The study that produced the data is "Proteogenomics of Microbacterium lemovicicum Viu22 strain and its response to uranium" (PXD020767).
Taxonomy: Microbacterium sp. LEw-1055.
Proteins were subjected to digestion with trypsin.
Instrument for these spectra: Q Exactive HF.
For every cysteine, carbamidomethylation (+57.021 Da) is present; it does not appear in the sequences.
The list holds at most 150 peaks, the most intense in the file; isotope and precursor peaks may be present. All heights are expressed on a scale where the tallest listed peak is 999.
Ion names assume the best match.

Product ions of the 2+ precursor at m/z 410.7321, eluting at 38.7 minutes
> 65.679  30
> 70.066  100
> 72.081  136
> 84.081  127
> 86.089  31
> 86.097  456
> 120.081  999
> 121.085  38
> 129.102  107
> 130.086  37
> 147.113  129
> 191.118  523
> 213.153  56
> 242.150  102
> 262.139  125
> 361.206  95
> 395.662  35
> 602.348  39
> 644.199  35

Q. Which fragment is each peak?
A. 72.081 imm. V | 84.081 imm. K-NH3 | 86.097 imm. L/I | 120.081 imm. F | 121.085 imm. F M+1 | 129.102 y1-H2O | 130.086 y1-NH3 | 147.113 y1 | 191.118 a2 | 242.150 GAI internal | 262.139 y2 | 361.206 y3 | 602.348 y6

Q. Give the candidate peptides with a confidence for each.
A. AFGAIVDK
Match probability: 99%
Not ruled out: -